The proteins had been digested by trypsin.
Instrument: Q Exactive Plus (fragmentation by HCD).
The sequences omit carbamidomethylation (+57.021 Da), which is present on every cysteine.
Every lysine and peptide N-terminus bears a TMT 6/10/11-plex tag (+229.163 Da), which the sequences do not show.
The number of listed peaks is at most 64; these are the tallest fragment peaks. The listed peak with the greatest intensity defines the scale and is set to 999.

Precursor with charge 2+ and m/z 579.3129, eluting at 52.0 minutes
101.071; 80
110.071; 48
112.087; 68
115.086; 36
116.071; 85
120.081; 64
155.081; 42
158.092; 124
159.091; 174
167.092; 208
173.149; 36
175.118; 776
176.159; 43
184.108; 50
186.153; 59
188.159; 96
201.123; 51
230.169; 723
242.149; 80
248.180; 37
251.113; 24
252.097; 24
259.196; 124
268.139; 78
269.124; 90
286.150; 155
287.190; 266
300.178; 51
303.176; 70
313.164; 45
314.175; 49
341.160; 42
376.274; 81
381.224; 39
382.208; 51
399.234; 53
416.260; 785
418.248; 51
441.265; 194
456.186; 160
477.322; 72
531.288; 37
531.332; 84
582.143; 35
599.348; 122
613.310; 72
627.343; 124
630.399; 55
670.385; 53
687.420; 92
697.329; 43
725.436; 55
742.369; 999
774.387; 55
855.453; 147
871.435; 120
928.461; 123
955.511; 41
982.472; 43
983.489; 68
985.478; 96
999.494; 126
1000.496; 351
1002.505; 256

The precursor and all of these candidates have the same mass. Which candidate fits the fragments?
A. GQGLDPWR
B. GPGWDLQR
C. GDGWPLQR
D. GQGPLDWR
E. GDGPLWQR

Final answer: B, GPGWDLQR. Matched b and y ions per candidate: 3 for A, 11 for B, 7 for C, 3 for D and 5 for E.

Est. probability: 99%
Ion assignments: 101.071 (imm. Q), 112.087 (imm. R-17), 155.081 (PG internal), 158.092 (y1-17), 159.091 (imm. W), 175.118 (y1), 230.169 (tag ion), 242.149 (LQ internal), 259.196 (a1), 286.150 (y2-17), 287.190 (b1), 303.176 (y2), 341.160 (PGW internal), 399.234 (y3-17), 416.260 (y3), 441.265 (b3), 456.186 (PGWD internal), 531.288 (y4), 599.348 (a4), 627.343 (b4), 697.329 (PGWDLQ internal), 742.369 (b5), 774.387 (y6), 855.453 (b6), 871.435 (y7)